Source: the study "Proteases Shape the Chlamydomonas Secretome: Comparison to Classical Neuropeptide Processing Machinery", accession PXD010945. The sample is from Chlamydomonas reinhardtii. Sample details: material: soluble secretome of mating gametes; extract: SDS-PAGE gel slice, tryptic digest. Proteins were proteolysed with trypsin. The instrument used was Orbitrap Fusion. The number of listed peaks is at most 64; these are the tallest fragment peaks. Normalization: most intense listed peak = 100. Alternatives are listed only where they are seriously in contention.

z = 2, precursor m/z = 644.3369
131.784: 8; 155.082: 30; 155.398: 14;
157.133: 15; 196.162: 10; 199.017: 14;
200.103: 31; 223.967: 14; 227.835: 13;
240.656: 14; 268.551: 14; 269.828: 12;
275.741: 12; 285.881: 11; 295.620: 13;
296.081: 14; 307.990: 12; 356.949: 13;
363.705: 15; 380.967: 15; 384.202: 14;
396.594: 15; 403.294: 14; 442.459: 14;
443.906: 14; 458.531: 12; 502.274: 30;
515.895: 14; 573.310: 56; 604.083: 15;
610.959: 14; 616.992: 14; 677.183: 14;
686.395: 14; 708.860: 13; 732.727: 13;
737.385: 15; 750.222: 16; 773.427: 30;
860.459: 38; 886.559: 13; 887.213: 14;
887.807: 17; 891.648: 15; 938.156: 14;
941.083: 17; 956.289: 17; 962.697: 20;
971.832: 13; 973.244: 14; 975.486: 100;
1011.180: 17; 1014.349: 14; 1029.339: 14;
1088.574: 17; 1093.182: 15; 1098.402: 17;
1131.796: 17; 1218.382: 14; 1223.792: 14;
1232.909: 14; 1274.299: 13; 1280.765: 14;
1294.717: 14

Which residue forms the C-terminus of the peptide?
Arginine (R)

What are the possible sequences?
  GAALDSSLAAQQR (confidence 99%)

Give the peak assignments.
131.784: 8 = ?; 155.082: 30 = ?; 155.398: 14 = ?;
157.133: 15 = ?; 196.162: 10 = ?; 199.017: 14 = ?;
200.103: 31 = b(3); 223.967: 14 = ?; 227.835: 13 = ?;
240.656: 14 = ?; 268.551: 14 = ?; 269.828: 12 = ?;
275.741: 12 = ?; 285.881: 11 = ?; 295.620: 13 = ?;
296.081: 14 = ?; 307.990: 12 = ?; 356.949: 13 = ?;
363.705: 15 = ?; 380.967: 15 = ?; 384.202: 14 = ?;
396.594: 15 = ?; 403.294: 14 = ?; 442.459: 14 = ?;
443.906: 14 = ?; 458.531: 12 = ?; 502.274: 30 = y(4);
515.895: 14 = ?; 573.310: 56 = y(5); 604.083: 15 = ?;
610.959: 14 = ?; 616.992: 14 = ?; 677.183: 14 = ?;
686.395: 14 = y(6); 708.860: 13 = ?; 732.727: 13 = ?;
737.385: 15 = ?; 750.222: 16 = ?; 773.427: 30 = y(7);
860.459: 38 = y(8); 886.559: 13 = ?; 887.213: 14 = ?;
887.807: 17 = ?; 891.648: 15 = ?; 938.156: 14 = ?;
941.083: 17 = ?; 956.289: 17 = ?; 962.697: 20 = ?;
971.832: 13 = ?; 973.244: 14 = ?; 975.486: 100 = y(9);
1011.180: 17 = ?; 1014.349: 14 = ?; 1029.339: 14 = ?;
1088.574: 17 = y(10); 1093.182: 15 = ?; 1098.402: 17 = ?;
1131.796: 17 = ?; 1218.382: 14 = ?; 1223.792: 14 = ?;
1232.909: 14 = ?; 1274.299: 13 = ?; 1280.765: 14 = ?;
1294.717: 14 = ?

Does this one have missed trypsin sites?
It has none.

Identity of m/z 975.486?
The peak at m/z 975.486 belongs to y(9), i.e. the last 9 residues (DSSLAAQQR), charge 1+.

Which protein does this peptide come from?
CBM20 domain-containing protein (CHLRE_11g467712v5, A0A2K3D7T6), residues 918 to 930.